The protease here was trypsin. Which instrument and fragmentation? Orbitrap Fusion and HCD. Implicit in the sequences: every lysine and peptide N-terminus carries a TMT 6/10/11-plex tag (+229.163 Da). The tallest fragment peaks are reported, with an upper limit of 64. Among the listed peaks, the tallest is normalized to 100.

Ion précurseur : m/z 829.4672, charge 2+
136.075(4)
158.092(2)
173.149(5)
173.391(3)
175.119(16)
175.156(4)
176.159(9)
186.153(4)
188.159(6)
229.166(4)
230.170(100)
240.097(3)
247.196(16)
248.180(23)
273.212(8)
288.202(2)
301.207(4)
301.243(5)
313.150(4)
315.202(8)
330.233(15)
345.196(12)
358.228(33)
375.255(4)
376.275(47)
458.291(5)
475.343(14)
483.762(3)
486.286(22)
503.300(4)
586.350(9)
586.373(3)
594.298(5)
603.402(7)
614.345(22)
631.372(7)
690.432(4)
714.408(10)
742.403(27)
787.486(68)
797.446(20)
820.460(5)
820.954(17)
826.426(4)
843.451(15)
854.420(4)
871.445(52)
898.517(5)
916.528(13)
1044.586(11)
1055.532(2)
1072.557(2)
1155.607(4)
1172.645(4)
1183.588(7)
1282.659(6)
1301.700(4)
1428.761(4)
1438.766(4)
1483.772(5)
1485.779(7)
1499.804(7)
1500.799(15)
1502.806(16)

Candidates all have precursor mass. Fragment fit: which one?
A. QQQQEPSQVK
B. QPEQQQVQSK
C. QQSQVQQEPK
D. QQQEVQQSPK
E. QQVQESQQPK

Result: A, QQQQEPSQVK. Matches among the b and y ions: 16 for A, 4 for B, 5 for C, 7 for D and 5 for E.

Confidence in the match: 99%
Fragment ions: {"230.170": "whole tag", "313.150": "internal PSQ", "330.233": "a1", "358.228": "b1", "376.275": "y1", "458.291": "a2", "475.343": "y2", "486.286": "b2", "586.350": "a3", "586.373": "y3-NH3", "603.402": "y3", "614.345": "b3", "690.432": "y4", "714.408": "a4", "742.403": "b4", "787.486": "y5", "820.460": "prec-H2O++", "820.954": "prec-NH3++", "843.451": "a5", "854.420": "b5-NH3", "871.445": "b5", "898.517": "y6-H2O", "916.528": "y6", "1044.586": "y7", "1055.532": "b7", "1172.645": "y8", "1183.588": "b8", "1282.659": "b9"}